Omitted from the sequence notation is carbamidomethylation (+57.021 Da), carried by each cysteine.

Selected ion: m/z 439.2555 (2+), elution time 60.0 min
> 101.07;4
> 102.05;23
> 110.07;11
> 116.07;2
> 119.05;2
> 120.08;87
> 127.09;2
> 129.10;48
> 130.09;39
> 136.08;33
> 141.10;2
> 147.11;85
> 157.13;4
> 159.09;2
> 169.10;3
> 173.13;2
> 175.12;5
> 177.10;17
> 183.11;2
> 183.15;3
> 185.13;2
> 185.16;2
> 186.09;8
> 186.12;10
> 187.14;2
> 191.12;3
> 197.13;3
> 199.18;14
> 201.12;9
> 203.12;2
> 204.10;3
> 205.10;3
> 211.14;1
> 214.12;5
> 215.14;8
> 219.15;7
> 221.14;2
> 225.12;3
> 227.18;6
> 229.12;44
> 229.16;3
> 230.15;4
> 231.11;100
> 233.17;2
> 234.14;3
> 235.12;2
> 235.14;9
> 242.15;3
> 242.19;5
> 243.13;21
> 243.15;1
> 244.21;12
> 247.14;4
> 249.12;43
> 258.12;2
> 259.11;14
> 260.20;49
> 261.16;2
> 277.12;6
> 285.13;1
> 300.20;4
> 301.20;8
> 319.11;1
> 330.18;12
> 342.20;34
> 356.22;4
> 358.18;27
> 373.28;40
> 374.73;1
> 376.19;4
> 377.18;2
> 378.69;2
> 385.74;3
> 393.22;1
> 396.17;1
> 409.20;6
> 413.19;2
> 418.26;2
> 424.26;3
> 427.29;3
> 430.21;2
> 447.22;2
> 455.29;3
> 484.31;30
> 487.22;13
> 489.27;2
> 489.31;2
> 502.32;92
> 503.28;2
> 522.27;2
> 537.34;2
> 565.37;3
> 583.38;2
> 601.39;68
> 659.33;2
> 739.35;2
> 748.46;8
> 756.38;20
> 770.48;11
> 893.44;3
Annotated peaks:
a1	102.05
imm(F)	120.08
y1-18	129.10
y1-17	130.09
y1	147.11
int(LI-28)	199.18
int(VE-28)	201.12
int(EL-28)	215.14
int(FV-28)	219.15
int(EL-18)	225.12
int(LI)	227.18
int(VE)	229.12
y2-18	242.19
int(EL)	243.13
y4-17^2	243.15
int(FV)	247.14
a2	249.12
b2-18	259.11
y2	260.20
b2	277.12
y5^2	301.20
int(VEL)	342.20
int(ELI)	356.22
b3-18	358.18
y3	373.28
y6^2	374.73
b3	376.19
int(VELI)	455.29
y4-18	484.31
b4-18	487.22
y4	502.32
y5-18	583.38
y5	601.39
y6	748.46
Sequences that fit:
* EFVELIK - 0.99
Calculated monoisotopic mass: 876.4957 Da
Precursor mass error: +0.9 ppm
Intensity explained: 69%
Backbone bonds with an ion: 6 of 6
From protein: Phospholipase B-like (EHI_097630, C4M934)
Observed mass: 876.496 Da

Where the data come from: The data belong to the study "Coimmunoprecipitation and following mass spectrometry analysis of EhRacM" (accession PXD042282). This one is from Entamoeba histolytica HM-1:IMSS. The sample: strain: HM-1:IMSS; material: trophozoites; genotype: empty vector (pEhEx-HA mock); treatment: DSP crosslinking; medium: BIS medium; extract: anti-HA co-immunoprecipitation eluate. The peptides result from digestion with trypsin. Instrument for these spectra: Orbitrap Fusion Lumos.